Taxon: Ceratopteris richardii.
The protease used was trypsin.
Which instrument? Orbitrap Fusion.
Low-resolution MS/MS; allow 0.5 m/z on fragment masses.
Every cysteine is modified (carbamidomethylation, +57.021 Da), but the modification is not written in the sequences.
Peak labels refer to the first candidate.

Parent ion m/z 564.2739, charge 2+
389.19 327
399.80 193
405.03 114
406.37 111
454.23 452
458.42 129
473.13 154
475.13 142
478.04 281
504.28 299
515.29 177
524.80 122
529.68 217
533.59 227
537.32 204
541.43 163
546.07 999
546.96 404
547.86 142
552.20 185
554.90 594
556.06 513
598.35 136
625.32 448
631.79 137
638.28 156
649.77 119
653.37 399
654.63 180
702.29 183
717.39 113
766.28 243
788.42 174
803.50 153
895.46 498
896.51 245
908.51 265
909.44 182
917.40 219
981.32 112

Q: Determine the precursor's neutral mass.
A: M = (m/z − 1.00728) × 2 = 1126.533 Da.

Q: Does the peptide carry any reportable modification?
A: No.

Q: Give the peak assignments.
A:
389.19  y3+
475.13  b4+
554.90  precursor-H2O++
638.28  b5+
653.37  y5+
766.28  y6+
895.46  y7+
896.51  y7+ isotope
981.32  b8+

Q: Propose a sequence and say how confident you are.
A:
- TMELYTNQK (99%)

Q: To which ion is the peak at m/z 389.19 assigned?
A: It is y3+ at m/z 389.19: the last 3 residues (NQK), charge 1+.

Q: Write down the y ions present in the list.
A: y3, y5, y6 and y7.

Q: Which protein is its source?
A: Aldose 1-epimerase (KP509_35G044900, A0A8T2QEY3), residues 306 to 314.

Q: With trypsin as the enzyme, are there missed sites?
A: There are none.